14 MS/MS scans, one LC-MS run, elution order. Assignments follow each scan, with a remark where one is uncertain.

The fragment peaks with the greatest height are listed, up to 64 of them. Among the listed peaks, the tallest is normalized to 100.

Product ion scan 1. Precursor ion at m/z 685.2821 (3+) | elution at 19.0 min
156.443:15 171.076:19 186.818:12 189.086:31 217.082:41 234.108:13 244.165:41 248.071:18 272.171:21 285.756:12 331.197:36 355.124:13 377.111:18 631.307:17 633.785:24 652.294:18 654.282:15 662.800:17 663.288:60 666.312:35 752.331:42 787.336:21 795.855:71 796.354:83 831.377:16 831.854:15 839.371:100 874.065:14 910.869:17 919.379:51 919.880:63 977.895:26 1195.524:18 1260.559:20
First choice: TDC[Carbamidomethyl]SSGDASRPSSDNADSPK
Reliability: 0.90
Competing matches: none found
Annotation:
a2 189.086
b2 217.082
y2 244.165
int(C[Carbamidomethyl]S) 248.071
y3 331.197
b3 377.111
y6 631.307
y13++ 666.312
y15++ 752.331
y16-NH3++ 787.336
y16++ 795.855
y16++ 13C 796.354
y17++ 839.371
y18-NH3++ 910.869
y18++ 919.379
y18++ 13C 919.880
y12 1260.559

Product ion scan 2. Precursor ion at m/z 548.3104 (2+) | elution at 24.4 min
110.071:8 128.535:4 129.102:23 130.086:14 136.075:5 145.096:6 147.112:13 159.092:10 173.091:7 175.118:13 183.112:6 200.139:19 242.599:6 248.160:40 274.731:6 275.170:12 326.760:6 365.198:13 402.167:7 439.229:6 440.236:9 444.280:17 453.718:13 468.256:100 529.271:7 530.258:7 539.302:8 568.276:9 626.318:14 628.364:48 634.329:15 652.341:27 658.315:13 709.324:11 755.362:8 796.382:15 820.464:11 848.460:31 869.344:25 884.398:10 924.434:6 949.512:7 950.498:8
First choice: RVPDPSPVTK
Reliability: 0.90
Competing matches: none found
Annotation:
y1-H2O 129.102
y1-NH3 130.086
y1 147.112
y2 248.160
y4 444.280
b4 468.256
precursor-H2O++ 539.302
y6 628.364
b6-H2O 634.329
b6 652.341
a8 820.464
b8 848.460
b9 949.512
Looks chimeric with: RKEDEVEEWQHR [z=3] - y1 175.118, y3 440.236, b4 529.271, y4 626.318, b5 658.315, y6 884.398

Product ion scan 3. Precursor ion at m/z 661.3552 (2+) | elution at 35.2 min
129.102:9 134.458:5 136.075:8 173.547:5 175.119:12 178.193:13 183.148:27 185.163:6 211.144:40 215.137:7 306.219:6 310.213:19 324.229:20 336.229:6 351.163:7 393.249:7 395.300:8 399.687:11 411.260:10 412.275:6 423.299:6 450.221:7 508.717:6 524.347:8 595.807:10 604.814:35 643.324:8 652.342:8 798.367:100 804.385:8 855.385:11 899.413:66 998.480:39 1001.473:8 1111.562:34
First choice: LPLVTPHTQC[Carbamidomethyl]R
Reliability: 0.99
Competing matches: none found
Annotation:
y1 175.119
a2 183.148
b2 211.144
b3-H2O 306.219
int(PLV) 310.213
b3 324.229
y5++ 351.163
a4 395.300
y6++ 399.687
int(PLVT) 411.260
b4 423.299
b5 524.347
y10-H2O++ 595.807
y10++ 604.814
precursor-H2O++ 652.342
y6 798.367
y7 899.413
y8 998.480
y9 1111.562

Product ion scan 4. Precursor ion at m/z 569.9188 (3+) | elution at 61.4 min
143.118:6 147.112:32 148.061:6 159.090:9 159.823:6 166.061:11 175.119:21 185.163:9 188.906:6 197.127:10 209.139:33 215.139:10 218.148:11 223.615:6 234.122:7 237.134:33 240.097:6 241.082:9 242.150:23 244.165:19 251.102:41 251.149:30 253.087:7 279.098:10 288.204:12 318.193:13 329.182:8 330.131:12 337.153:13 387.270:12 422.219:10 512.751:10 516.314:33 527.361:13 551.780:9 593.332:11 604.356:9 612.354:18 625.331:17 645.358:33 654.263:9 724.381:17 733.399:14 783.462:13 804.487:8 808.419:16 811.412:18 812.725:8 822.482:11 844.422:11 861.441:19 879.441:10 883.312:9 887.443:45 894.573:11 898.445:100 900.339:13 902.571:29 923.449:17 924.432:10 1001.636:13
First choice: QAHGMEMDYEEVIR
Reliability: 0.99
Competing matches: none found
Annotation:
y1 175.119
y2 288.204
y3 387.270
y4 516.314
y5 645.358
b6 654.263
y6 808.419
b8-NH3 883.312
b8 900.339
y7 923.449
Looks chimeric with: HVVLYPLVAK [z=2] - y1 147.112, y2 218.148, b2 237.134, b5 612.354, b7 822.482, y8 902.571, y9 1001.636

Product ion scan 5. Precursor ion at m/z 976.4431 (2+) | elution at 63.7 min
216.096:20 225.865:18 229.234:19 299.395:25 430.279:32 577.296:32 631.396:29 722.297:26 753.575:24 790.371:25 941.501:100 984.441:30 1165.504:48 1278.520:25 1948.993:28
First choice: SQLTEDLGGTLDYC[Carbamidomethyl]HSR
Reliability: 0.60
Competing matches: none found
Annotation:
b2 216.096
y5 722.297
y10 1165.504

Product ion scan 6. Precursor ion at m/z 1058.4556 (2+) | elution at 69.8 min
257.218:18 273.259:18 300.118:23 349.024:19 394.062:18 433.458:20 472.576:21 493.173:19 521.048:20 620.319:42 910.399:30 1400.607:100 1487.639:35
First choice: DTPDSLSPETYGNFDSQSR
Reliability: 0.60
Competing matches: none found
Annotation:
int(PDS) 300.118
y8 910.399
y12 1400.607
y13 1487.639

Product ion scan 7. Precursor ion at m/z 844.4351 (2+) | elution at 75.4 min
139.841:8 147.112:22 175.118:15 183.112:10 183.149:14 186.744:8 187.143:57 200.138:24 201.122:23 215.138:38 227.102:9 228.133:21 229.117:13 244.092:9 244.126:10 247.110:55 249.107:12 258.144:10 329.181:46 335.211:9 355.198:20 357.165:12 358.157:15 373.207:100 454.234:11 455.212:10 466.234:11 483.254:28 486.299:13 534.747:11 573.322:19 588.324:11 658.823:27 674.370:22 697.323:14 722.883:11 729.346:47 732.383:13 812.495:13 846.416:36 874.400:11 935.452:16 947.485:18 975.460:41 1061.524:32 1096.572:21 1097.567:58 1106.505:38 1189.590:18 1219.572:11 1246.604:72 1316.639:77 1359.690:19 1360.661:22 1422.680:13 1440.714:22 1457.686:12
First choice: TLNLGQNC[Carbamidomethyl]ITSLPEK
Reliability: 0.99
Competing matches: none found
Annotation:
y1 147.112
a2 187.143
b2 215.138
y2-H2O 258.144
b3 329.181
y3-H2O 355.198
y3 373.207
y5 573.322
y6 674.370
y8 947.485
y9 1061.524
y10 1189.590
y11 1246.604
y12 1359.690

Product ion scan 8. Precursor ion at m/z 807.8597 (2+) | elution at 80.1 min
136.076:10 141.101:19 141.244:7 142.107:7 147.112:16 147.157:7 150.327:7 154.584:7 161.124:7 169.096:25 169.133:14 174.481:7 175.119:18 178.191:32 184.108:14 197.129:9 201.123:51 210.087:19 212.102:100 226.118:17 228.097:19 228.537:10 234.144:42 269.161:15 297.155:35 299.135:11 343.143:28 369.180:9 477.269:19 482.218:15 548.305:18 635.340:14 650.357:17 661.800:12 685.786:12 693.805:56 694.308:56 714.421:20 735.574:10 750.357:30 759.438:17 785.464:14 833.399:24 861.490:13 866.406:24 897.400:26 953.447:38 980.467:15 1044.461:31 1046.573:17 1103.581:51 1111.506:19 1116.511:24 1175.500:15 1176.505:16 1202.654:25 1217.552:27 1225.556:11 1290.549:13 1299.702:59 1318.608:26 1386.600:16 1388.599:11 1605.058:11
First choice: DIPNMFM[Oxidation]DSAGSVSK
Reliability: 0.99
Competing matches: none found
Annotation:
y1 147.112
a2 201.123
y2 234.144
int(PNM) 343.143
y5 477.269
y6 548.305
y7 635.340
y13-CH4SO++ 661.800
y13++ 693.805
y13++ 13C 694.308
y8 750.357
y9-CH4SO 833.399
y9 897.400
y10-CH4SO 980.467
y10 1044.461
y11-CH4SO 1111.506
y11 1175.500
y11 13C 1176.505
y12-CH4SO 1225.556
y13 1386.600

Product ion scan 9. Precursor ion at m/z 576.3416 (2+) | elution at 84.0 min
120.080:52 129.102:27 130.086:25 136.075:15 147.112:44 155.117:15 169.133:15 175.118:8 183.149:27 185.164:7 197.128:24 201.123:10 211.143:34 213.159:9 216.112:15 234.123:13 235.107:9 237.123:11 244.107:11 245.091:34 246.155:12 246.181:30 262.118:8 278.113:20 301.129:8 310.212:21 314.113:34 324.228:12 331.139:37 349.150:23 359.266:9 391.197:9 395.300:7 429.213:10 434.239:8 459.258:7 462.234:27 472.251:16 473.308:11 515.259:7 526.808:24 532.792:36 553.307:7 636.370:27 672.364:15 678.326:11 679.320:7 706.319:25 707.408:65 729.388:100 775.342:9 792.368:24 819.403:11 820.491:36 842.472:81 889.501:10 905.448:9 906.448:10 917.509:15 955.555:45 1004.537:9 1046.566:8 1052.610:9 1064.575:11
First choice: VPLIGSLPEAR
Reliability: 0.99
Competing matches: none found
Annotation:
a2 169.133
y1 175.118
b2 197.128
y2 246.155
b3 310.212
int(PLI) 324.228
y4 472.251
y10++ 526.808
y6 672.364
y7 729.388
y8 842.472
y9 955.555
y10 1052.610

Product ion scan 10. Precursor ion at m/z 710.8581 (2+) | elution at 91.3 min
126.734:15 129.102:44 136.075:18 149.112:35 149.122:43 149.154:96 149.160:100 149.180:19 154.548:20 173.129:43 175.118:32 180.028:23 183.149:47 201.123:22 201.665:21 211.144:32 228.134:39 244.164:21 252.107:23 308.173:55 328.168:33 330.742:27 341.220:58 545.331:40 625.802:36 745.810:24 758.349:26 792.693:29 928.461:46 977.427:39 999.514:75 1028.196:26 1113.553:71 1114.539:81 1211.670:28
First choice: LGHNAFSWVFSR
Reliability: 0.90
Competing matches: none found
Annotation:
y1 175.118
b3 308.173
y10++ 625.802
y7 928.461
y8 999.514
y9 1113.553

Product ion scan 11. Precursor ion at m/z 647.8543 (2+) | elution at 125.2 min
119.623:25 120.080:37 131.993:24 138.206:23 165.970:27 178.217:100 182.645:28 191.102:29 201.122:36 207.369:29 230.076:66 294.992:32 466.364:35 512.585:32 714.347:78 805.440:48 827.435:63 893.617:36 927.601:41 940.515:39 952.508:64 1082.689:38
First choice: LSGPLISDFFAK
Reliability: 0.90
Competing matches: none found
Annotation:
imm(F) 120.080
b2 201.122
y6 714.347
y7 827.435
y8 940.515

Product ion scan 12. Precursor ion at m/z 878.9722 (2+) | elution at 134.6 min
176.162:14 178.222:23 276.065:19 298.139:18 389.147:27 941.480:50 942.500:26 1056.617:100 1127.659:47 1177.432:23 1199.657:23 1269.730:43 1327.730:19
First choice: DC[Carbamidomethyl]LVAAAPYGGPIALLR
Reliability: 0.90
Competing matches: none found
Annotation:
b2 276.065
b3 389.147
y10 1056.617
y11 1127.659
y13 1269.730

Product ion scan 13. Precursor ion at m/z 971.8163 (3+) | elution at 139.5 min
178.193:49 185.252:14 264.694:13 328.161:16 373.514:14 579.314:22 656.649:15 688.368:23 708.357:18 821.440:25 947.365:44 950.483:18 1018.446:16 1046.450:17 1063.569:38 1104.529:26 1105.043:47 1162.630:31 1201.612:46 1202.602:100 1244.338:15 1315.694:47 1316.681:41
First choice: GTVTYIAPPGNYDTSDVVLELEFEGVK
Reliability: 0.90
Competing matches: none found
Annotation:
y5 579.314
b7-H2O 688.368
y6 708.357
y7 821.440
y8 950.483
y9 1063.569
y20++ 1104.529
y10 1162.630

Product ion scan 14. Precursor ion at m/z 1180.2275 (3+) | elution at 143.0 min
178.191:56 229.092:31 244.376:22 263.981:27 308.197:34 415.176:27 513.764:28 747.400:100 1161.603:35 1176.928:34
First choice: NNWPPLPSNFPVGPC[Carbamidomethyl]FYQDFSVDIPVEFQK
Reliability: 0.60
Competing matches: none found
Annotation:
b2 229.092
int(PPL) 308.197
b3 415.176
y6 747.400
y10 1161.603

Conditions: Species: Homo sapiens. The proteins underwent trypsin digestion. Spectrometer: Orbitrap Fusion Lumos.